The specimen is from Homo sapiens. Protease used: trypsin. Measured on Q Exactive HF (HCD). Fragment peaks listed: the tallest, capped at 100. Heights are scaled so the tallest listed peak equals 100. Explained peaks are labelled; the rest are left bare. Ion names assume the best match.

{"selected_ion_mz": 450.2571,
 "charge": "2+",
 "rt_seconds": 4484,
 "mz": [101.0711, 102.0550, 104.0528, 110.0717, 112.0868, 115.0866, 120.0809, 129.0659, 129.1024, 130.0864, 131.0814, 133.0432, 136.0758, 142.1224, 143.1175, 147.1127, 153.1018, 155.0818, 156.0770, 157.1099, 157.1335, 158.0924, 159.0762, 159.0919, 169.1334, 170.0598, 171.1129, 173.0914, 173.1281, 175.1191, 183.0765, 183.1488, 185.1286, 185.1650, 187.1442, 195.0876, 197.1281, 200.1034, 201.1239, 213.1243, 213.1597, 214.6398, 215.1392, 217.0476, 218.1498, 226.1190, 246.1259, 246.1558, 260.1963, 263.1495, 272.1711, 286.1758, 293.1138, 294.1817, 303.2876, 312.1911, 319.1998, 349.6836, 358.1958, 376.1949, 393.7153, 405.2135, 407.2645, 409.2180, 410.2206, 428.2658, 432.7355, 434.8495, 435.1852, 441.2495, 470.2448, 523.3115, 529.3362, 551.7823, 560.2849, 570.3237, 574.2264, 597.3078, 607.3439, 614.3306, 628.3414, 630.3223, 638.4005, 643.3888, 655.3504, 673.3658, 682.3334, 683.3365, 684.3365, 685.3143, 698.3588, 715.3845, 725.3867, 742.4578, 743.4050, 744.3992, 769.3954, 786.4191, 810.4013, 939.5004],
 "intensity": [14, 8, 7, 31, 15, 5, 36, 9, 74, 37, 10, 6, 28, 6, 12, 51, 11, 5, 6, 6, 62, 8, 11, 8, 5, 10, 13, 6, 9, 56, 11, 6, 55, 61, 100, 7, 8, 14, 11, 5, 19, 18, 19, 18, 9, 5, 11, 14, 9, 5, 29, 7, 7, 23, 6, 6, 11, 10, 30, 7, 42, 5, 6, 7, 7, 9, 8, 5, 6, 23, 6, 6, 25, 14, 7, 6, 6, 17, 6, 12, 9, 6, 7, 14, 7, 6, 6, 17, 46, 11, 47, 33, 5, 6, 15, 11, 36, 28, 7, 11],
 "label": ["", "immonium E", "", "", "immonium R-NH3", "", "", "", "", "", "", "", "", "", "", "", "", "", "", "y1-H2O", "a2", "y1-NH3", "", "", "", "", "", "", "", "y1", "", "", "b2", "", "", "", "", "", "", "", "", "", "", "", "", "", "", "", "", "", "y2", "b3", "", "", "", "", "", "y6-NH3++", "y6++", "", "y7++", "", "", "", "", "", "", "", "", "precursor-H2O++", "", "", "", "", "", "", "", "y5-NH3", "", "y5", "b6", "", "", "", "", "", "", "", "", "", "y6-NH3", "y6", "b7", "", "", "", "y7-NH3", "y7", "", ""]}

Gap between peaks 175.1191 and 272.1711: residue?
Gap: 97.0520 | Match: proline (P) | Residue mass: 97.0528

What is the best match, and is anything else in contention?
{"IATGERPR": "firm, 99%"}

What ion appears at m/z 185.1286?
Peak m/z 185.1286 -> b2: the first 2 residues (IA), charge 1+.